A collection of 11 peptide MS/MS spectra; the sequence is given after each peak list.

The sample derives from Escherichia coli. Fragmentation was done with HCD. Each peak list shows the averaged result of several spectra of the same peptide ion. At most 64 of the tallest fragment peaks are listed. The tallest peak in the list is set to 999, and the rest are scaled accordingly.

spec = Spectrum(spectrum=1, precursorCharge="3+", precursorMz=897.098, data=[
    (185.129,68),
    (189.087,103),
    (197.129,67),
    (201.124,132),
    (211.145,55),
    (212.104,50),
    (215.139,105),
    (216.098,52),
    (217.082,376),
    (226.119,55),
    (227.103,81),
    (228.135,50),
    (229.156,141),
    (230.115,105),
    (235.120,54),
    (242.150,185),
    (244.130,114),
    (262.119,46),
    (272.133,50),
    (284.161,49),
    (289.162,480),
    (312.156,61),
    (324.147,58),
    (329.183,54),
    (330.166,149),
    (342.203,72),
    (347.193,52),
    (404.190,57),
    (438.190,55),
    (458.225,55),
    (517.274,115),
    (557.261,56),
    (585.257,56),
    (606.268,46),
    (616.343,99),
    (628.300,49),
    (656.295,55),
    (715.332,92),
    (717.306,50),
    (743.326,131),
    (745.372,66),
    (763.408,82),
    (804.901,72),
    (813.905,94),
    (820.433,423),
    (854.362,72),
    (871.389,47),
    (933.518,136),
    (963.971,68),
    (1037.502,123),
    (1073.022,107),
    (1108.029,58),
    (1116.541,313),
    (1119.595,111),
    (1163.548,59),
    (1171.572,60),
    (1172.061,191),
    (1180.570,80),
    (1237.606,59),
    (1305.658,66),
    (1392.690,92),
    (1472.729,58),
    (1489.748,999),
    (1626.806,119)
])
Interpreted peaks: y2 +NR 289.162; y3 +D 404.190; y4 +L 517.274; y5 +V 616.343; y6 +F 763.408; y7 +G 820.433; y8 +L 933.518; y9 +W 1119.595; y11 +GE 1305.658; y12 +S 1392.690; y13 +P 1489.748; y13^2 745.372; y14 +H 1626.806; y14^2 813.905; y18^2 1073.022; y19^2 +S 1116.541; y20^2 +Q 1180.570; b2 +TD 217.082; b3 +I 330.166; b4 +Q 458.225; y2-17 272.133; y13-17 1472.729; y14-18^2 804.901; y19-17^2 1108.029; y20-17^2 1172.061; b3-18 312.156; a2 189.087; internal-QS 216.098; internal-HP 235.120; internal-IQ 242.150; internal-FN 262.119; internal-WH 324.147; internal-IQS 329.183; internal-NWH 438.190; internal-FNWH 585.257
Assignment: TDIQSAFNWHPSGEWLGFVLDNR
Match probability: 0.99

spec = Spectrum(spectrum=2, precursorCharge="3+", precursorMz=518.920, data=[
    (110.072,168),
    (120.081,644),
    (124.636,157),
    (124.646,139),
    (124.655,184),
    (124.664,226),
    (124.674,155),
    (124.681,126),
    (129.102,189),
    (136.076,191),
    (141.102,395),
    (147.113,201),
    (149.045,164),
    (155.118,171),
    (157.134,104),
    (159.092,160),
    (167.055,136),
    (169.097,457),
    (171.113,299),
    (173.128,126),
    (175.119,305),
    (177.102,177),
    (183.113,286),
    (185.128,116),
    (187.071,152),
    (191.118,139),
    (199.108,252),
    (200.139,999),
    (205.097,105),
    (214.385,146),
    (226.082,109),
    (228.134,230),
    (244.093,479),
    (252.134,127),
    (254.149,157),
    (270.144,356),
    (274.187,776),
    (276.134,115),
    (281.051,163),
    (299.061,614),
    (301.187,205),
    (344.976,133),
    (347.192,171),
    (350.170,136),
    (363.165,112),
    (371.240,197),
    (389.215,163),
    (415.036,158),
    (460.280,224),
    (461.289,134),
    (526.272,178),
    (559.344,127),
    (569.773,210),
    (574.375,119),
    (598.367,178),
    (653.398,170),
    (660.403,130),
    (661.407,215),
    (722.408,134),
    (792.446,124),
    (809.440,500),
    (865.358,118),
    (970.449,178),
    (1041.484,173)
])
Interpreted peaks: y1 +R 175.119; y2 +V 274.187; y3 +D 389.215; y4 +H 526.272; y8 970.449; y9 +A 1041.484; y10^2 +P 569.773; b2 +TP 199.108; b3 +A 270.144; b3-18 252.134; a2 171.113; imm H 110.072; imm F 120.081; imm W 159.092
Assignment: TPAFPAGNSWHDVR
Match probability: 0.99

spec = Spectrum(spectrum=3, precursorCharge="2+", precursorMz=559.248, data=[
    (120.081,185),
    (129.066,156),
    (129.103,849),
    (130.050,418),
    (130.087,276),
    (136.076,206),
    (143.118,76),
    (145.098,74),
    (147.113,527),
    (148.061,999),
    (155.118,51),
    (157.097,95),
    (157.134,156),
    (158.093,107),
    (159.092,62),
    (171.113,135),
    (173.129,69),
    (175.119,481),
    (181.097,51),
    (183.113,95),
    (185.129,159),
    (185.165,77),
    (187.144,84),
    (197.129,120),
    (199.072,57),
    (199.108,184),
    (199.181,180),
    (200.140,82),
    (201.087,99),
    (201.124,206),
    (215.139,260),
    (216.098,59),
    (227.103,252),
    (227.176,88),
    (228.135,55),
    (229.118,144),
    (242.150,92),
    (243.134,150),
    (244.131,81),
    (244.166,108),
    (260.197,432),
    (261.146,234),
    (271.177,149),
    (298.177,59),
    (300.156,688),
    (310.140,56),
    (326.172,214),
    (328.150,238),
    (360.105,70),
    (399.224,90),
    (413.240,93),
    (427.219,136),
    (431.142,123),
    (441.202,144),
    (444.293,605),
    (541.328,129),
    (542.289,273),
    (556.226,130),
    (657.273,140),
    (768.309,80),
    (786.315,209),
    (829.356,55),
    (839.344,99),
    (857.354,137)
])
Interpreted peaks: y1 +E 148.061; y2 +L 261.146; b2 +TP 199.108; b3 +E 328.150; b4 +V 427.219; b6 +DD 657.273; b7 +E 786.315; b8 +A 857.354; y1-18 130.050; y2-18 243.134; b2-18 181.097; b3-18 310.140; b7-18 768.309; b8-18 839.344; a2 171.113; a3 300.156; a4 399.224; a8 829.356; internal-PEV 326.172; internal-DDE 360.105; internal-DDEA 431.142; internal-PEVD 441.202; internal-PEVDD 556.226
Assignment: TPEVDDEALE
Match probability: 0.99

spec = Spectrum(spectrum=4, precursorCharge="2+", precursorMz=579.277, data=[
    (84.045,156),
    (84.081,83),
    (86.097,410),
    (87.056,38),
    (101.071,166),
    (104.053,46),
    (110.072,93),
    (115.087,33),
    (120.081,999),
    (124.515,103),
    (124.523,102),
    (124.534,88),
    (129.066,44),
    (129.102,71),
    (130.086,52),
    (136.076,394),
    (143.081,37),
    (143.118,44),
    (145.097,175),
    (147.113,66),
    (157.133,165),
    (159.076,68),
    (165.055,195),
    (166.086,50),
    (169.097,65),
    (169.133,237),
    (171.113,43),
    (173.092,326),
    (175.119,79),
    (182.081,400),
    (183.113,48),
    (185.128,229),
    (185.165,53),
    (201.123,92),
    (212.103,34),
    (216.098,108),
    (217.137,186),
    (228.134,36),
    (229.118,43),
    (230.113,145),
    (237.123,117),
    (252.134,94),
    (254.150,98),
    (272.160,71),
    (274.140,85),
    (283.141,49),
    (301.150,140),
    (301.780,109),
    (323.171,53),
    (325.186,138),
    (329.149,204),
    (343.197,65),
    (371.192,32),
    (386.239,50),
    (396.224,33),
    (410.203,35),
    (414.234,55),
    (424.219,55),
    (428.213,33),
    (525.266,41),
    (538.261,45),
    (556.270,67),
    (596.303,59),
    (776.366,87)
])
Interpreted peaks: y1 +Y 182.081; y2 +F 329.149; b2 +TA 173.092; b3 +T 274.140; b4 +P 371.192; b5-18 424.219; b6-18 525.266; b7-18 596.303; a2 145.097; a4 343.197; internal-PATAS 428.213; internal-PATASQ 556.270; imm Q-17 84.045; imm Q 101.071; imm F 120.081; imm Y 136.076
Assignment: TATPATASQFY
Match probability: 0.99

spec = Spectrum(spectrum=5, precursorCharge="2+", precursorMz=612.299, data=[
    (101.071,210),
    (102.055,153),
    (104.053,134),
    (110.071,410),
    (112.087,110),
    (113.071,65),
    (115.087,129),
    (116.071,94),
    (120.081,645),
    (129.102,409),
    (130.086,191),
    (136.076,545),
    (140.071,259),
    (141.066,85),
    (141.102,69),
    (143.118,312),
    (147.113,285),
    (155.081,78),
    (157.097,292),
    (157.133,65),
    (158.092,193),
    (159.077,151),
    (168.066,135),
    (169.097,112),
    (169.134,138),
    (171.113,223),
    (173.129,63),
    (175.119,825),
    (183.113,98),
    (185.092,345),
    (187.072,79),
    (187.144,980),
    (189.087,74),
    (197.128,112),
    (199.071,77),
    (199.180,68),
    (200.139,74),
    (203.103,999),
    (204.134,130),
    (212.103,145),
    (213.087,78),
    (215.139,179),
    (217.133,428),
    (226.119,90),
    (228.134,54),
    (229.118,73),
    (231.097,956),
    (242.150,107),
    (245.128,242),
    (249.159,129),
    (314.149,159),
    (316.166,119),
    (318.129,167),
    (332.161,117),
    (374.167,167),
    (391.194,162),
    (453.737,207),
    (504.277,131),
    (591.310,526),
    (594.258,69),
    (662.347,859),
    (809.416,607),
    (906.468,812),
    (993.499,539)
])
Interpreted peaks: y1 +R 175.119; y3 +SE 391.194; y4 +L 504.277; y5 +S 591.310; y6 +A 662.347; y7 +F 809.416; y8 +P 906.468; y8^2 453.737; y9 +S 993.499; b2 +TE 231.097; b3 +S 318.129; y1-17 158.092; y3-17 374.167; b2-18 213.087; a2 203.103; internal-AS-18 141.066; internal-SP-28 157.097; internal-AS 159.077; internal-SP 185.092; internal-PF-28 217.133; internal-PF 245.128; internal-SPF-18 314.149; internal-PFA 316.166; internal-SPF 332.161; imm E 102.055; imm R-17 112.087; imm F 120.081
Assignment: TESPFASLSER
Match probability: 0.99

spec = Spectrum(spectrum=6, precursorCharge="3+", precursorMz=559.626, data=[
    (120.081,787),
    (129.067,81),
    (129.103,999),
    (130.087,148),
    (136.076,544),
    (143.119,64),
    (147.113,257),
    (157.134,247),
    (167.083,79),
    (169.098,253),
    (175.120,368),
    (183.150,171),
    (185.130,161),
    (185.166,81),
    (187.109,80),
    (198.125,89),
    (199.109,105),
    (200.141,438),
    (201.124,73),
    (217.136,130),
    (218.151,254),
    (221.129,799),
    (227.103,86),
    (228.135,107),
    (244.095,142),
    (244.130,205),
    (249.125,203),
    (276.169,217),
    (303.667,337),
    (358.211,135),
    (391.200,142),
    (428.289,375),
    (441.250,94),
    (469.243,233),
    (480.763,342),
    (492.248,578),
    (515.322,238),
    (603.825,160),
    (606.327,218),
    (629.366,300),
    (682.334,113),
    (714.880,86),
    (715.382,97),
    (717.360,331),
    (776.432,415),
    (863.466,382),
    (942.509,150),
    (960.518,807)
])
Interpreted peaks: y1 +K 147.113; y2 +A 218.151; y4 +PI 428.289; y5 +S 515.322; y6 +N 629.366; y7 +F 776.432; y8 +S 863.466; y9 +P 960.518; y9^2 480.763; y13^2 714.880; b2 +TF 249.125; b4 +KD 492.248; b6 +PQ 717.360; y1-18 129.103; y1-17 130.087; y2-18 200.141; y2-17 201.124; y9-18 942.509; a2 221.129; internal-IA-28 157.134; internal-IA 185.130; internal-KD 244.130; internal-FK 276.169; internal-FKD 391.200; internal-KDPQ 469.243; imm F 120.081; y13^2 13C 715.382
Assignment: TFKDPQPSFNSPIAK
Match probability: 0.99

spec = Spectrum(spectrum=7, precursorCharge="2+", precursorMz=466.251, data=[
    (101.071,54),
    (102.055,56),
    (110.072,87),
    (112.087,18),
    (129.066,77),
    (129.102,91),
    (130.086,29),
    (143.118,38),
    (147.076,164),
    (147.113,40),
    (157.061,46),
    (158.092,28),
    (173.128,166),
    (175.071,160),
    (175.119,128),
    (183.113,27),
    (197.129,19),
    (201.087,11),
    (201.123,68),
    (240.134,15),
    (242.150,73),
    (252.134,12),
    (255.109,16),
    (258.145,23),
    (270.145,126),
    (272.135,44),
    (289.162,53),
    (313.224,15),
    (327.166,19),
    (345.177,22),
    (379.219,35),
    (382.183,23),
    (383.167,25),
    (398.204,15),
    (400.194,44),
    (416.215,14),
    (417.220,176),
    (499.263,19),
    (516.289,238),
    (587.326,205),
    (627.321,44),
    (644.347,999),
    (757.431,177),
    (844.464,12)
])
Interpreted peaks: y1 +R 175.119; y2 +N 289.162; y3 +Q 417.220; y4 +V 516.289; y5 +A 587.326; y6 +G 644.347; y7 +L 757.431; y7^2 379.219; y8 +S 844.464; b2 +SS 175.071; b4 +LG 345.177; b5 +A 416.215; y1-17 158.092; y2-17 272.135; y3-17 400.194; y4-17 499.263; y6-17 627.321; b2-18 157.061; b3-18 270.145; b4-18 327.166; b5-18 398.204; a2 147.076; internal-GA 129.066; internal-SL-28 173.128; internal-SL-18 183.113; internal-SL 201.123; internal-SLG-18 240.134; internal-LGA 242.150; internal-SLG 258.145; imm Q 101.071; imm R-17 112.087
Assignment: SSLGAVQNR
Match probability: 0.99

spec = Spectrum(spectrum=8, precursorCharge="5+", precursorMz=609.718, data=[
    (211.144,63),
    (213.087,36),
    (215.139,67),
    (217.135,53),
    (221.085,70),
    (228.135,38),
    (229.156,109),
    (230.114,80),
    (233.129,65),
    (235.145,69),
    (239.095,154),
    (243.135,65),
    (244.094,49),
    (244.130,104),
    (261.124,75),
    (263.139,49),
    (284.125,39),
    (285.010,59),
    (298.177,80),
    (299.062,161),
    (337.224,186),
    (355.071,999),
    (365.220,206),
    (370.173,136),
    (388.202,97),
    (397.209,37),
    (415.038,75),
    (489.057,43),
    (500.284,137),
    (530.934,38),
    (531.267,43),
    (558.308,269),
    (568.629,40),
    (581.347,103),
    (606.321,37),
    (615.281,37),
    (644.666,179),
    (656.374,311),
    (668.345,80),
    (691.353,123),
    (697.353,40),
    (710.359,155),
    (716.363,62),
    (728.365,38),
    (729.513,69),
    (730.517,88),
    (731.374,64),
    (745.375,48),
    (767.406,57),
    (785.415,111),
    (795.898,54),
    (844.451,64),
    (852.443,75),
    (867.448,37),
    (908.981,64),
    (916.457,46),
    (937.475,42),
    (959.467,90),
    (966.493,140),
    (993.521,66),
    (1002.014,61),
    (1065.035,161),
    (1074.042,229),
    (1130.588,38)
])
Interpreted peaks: y4 500.284; y6 +VG 656.374; y7 +E 785.415; b3 +TPV 298.177; b6 +MDA 615.281; b7 +L 728.365; b13^2 745.375; b14^2 +T 795.898; b14^3 530.934; b15^2 +L 852.443; b15^3 568.629; b16^2 +I 908.981; b16^3 606.321; b17^2 +D 966.493; b17^3 644.666; b18^2 +A 1002.014; b18^3 668.345; b19^3 +S 697.353; b20^2 +G 1074.042; b20^3 716.363; b21^2 +L 1130.588; y3-17 370.173; y7-18 767.406; b7-18 710.359; b20-18^2 1065.035; b14^3 13C 531.267
Assignment: TPVMDALWANRPHTLIDASGLEVGLPDR
Match probability: 0.99

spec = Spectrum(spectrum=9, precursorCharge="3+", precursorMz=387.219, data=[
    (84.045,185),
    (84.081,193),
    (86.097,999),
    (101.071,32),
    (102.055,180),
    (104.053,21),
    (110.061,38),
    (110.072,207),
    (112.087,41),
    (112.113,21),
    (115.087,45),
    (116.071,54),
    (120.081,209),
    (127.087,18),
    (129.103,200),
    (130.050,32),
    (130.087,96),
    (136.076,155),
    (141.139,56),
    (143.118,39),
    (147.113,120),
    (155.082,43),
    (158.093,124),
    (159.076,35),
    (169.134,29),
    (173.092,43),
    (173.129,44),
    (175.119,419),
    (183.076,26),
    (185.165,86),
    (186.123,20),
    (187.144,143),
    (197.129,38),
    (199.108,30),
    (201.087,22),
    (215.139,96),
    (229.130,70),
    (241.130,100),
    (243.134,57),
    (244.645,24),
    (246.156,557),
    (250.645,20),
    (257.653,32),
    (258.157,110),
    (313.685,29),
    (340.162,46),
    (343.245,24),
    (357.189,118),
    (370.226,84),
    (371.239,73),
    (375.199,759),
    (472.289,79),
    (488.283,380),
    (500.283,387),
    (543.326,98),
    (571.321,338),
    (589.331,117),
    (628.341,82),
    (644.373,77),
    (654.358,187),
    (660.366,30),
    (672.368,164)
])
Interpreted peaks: y1 +R 175.119; y2 +A 246.156; y3 +E 375.199; y4 +L 488.283; y4^2 244.645; y5 +T 589.331; y6 +A 660.366; b2 +TR 258.157; b3 +L 371.239; b3^2 186.123; b4 +E 500.283; b4^2 250.645; b5 +A 571.321; b6 +T 672.368; y1-17 158.093; y2-17 229.130; y3-18 357.189; b2-17 241.130; b6-18 654.358; a3 343.245; a4 472.289; a5 543.326; a6 644.373; internal-AT-18 155.082; internal-AT 173.092; internal-EA-18 183.076; internal-TL-28 187.144; internal-TL-18 197.129; internal-EA 201.087; internal-TL 215.139; internal-LE 243.134; imm E-18 84.045; imm L/I 86.097; imm E 102.055; imm R-17 112.087
Assignment: TRLEATLEAR
Match probability: 0.99

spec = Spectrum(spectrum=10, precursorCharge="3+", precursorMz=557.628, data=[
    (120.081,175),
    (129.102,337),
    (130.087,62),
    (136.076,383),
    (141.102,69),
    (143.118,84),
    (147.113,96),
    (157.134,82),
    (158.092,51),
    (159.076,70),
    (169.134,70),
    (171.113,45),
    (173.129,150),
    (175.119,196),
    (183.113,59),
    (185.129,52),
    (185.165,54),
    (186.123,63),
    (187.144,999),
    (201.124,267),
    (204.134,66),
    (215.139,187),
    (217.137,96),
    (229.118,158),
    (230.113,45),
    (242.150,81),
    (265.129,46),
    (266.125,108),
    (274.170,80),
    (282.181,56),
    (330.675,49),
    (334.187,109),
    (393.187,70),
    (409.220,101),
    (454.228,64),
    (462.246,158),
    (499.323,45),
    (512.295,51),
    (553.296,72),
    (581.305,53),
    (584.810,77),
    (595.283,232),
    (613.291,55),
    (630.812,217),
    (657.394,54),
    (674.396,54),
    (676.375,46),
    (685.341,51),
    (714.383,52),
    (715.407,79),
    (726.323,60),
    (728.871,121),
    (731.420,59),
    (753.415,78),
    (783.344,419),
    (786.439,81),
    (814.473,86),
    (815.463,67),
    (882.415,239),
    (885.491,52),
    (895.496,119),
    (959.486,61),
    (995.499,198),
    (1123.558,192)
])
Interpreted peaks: y1 +R 175.119; y3 +AY 409.220; y5 +GE 595.283; y6 +M 726.323; y7 +G 783.344; y8 +V 882.415; y9 +I 995.499; y10 +Q 1123.558; y11^2 +H 630.812; y13^2 +PV 728.871; b2 +TL 215.139; b6 676.375; y1-17 158.092; a2 187.144; internal-QI 242.150; internal-HQ 266.125; internal-PVH 334.187; internal-PVHQ 462.246; internal-PVHQIV 674.396; imm Y 136.076
Assignment: TLPVHQIVGMGEAYR
Match probability: 0.99

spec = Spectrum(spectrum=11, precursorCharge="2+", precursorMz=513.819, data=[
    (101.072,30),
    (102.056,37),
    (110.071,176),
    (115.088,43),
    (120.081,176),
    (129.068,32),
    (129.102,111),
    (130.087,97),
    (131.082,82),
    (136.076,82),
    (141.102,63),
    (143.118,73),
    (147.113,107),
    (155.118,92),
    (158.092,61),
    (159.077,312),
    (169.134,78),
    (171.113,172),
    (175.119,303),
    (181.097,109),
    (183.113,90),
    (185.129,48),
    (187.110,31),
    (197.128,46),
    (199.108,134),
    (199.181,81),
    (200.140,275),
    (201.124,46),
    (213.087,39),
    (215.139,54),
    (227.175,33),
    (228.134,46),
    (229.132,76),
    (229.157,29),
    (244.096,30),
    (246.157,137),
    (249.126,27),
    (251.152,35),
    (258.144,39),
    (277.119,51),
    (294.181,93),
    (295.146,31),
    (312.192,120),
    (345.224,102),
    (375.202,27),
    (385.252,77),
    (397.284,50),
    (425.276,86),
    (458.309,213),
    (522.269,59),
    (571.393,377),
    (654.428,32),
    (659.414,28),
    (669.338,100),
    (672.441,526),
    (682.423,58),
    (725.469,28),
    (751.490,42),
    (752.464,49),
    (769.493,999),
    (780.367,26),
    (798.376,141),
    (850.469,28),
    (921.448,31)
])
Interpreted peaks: y1 +R 175.119; y2 +A 246.157; y3 +V 345.224; y4 +L 458.309; y5 +L 571.393; y6 +T 672.441; y7 +P 769.493; y7^2 385.252; b2 +TG 159.077; b3 +V 258.144; y1-17 158.092; y2-17 229.132; y6-18 654.428; y7-18 751.490; y7-17 752.464; a2 131.082; internal-VA-28 143.118; internal-VP-28 169.134; internal-VA 171.113; internal-PT-18 181.097; internal-VP 197.128; internal-PT 199.108; internal-LL-28 199.181; internal-TL 215.139; internal-LL 227.175; internal-PTL-18 294.181; internal-PTL 312.192; internal-LLVA 397.284; internal-PTLL 425.276
Assignment: TGVPTLLVAR
Match probability: 0.99